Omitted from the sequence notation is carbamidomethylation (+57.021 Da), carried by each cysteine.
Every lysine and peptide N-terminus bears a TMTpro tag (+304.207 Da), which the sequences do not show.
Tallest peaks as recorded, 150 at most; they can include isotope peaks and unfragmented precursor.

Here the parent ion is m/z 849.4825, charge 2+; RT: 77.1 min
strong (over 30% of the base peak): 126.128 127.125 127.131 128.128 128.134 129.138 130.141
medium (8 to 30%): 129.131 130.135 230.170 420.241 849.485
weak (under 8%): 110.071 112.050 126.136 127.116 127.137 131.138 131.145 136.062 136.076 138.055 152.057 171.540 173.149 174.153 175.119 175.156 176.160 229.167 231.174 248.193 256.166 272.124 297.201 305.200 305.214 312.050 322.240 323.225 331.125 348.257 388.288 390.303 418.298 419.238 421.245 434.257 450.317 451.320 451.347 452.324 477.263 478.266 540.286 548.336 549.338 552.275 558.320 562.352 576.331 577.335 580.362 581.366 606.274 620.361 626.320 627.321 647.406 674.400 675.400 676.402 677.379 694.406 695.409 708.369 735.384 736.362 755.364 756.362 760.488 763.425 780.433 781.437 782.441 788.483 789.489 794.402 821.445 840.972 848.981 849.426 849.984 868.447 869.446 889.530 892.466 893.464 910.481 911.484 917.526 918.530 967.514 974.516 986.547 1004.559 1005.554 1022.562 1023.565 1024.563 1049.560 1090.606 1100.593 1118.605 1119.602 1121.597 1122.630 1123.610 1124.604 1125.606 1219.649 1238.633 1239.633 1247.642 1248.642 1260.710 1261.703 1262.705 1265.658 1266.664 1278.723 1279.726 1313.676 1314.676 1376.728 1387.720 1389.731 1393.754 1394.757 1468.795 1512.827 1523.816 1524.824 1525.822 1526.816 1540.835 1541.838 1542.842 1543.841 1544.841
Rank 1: N[+0.9840]GVVLESNEK (prob. 99%)
Modifications: deamidation on N1; Bond coverage: 9 of 9; Source protein: Titin (TTN, Q8WZ42); Residues: 2743-2752; Protein's organism: Homo sapiens; Residues the ladder does not order: none
Fragment assignments: 451.320 -> y1 | 580.362 -> y2 | 694.406 -> y3 | 781.437 -> y4 | 910.481 -> y5 | 1023.565 -> y6 | 1122.630 -> y7 | 1278.723 -> y9 | 420.241 -> b1 | 477.263 -> b2 | 576.331 -> b3 | 675.400 -> b4 | 788.483 -> b5 | 917.526 -> b6 | 1004.559 -> b7 | 1118.605 -> b8 | 1247.642 -> b9 | 562.352 -> y2-H2O | 677.379 -> y3-NH3 | 763.425 -> y4-H2O | 892.466 -> y5-H2O | 1260.710 -> y9-H2O | 1261.703 -> y9-NH3 | 558.320 -> b3-H2O | 986.547 -> b7-H2O | 1100.593 -> b8-H2O | 548.336 -> a3 | 647.406 -> a4 | 760.488 -> a5 | 889.530 -> a6 | 1090.606 -> a8 | 1219.649 -> a9 | 840.972 -> prec-NH3^2 | 849.485 -> prec^2 | 256.166 -> GVV internal | 331.125 -> ESN internal | 305.214 -> cleaved tag | 126.128 -> reporter ion | 126.136 -> reporter ion | 127.125 -> reporter ion | 127.131 -> reporter ion | 127.137 -> reporter ion | 128.128 -> reporter ion | 128.134 -> reporter ion | 129.131 -> reporter ion | 129.138 -> reporter ion | 130.135 -> reporter ion | 130.141 -> reporter ion | 131.138 -> reporter ion | 131.145 -> reporter ion | 421.245 -> b1 13C | 452.324 -> y1 13C | 478.266 -> b2 13C | 549.338 -> a3 13C | 577.335 -> b3 13C | 581.366 -> y2 13C | 676.402 -> b4 13C | 695.409 -> y3 13C | 782.441 -> y4 13C | 789.489 -> b5 13C | 849.984 -> prec^2 13C | 893.464 -> y5-H2O 13C | 911.484 -> y5 13C | 918.530 -> b6 13C | 1005.554 -> b7 13C | 1024.563 -> y6 13C | 1119.602 -> b8 13C | 1248.642 -> b9 13C | 1262.705 -> y9-NH3 13C | 1279.726 -> y9 13C

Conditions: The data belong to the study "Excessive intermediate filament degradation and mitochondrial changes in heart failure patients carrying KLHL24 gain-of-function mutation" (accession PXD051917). The sample originates from Homo sapiens. Protease used: trypsin. Instrument and fragmentation method: Orbitrap Exploris 480, HCD.